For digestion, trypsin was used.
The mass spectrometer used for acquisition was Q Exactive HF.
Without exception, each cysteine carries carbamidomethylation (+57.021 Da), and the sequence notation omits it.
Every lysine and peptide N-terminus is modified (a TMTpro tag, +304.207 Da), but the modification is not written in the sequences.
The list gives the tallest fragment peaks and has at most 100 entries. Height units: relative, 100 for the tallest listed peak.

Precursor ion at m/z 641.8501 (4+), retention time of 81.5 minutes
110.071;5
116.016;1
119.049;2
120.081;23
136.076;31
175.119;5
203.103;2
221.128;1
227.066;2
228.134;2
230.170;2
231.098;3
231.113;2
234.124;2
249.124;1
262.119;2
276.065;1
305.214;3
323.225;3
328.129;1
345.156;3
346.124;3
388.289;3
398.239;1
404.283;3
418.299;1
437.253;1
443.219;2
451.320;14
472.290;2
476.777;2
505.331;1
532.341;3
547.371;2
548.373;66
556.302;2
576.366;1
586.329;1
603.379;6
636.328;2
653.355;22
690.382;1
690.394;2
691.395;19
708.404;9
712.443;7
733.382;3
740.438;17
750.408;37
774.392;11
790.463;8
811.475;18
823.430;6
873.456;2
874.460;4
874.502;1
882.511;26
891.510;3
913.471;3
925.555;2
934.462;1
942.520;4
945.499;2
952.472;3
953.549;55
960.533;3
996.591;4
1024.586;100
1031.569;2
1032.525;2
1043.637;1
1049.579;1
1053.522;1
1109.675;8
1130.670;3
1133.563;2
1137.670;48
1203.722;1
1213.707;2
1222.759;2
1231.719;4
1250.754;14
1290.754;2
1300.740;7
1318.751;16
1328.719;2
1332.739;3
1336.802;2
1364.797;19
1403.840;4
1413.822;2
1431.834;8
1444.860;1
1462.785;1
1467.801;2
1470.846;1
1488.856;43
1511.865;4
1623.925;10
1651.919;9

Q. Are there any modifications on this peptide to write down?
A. Negative.

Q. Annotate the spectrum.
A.
451.320	y1 +K
548.373	y2 +P
708.404	y3 +C
823.430	y4 +D
952.472	y5 +E
1053.522	y6 +T
404.283	b1 +V
532.341	b2 +Q
603.379	b3 +A
740.438	b4 +H
811.475	b5 +A
882.511	b6 +A
953.549	b7 +A
1024.586	b8 +A
1137.670	b9 +L
1250.754	b10 +I
1364.797	b11 +N
1511.865	b12 +F
690.394	y3-H2O
934.462	y5-H2O
712.443	a4
925.555	a7
996.591	a8
1109.675	a9
1222.759	a10
1336.802	a11
203.103	int. TE-CO
221.128	int. FT-CO
228.134	int. IN
231.098	int. TE
231.113	int. FT-H2O
234.124	int. NF-CO
249.124	int. FT
262.119	int. NF
276.065	int. DC
346.124	int. TED
110.071	imm(H)
120.081	imm(F)
305.214	cleaved tag

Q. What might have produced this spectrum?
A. VQAHAAAALINFTEDCPK 99%

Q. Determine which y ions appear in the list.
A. y1, y2, y3, y4, y5 and y6.

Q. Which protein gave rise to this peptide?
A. Importin 5 (Ipo5, A0ABK0LAL4), residues 603 to 620 (other genes whose proteins hold it: 1).

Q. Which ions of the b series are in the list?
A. b1, b2, b3, b4, b5, b6, b7, b8, b9, b10, b11 and b12.

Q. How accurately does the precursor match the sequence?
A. The calculated value is m/z 641.8501, and the resulting error is 0.0 ppm.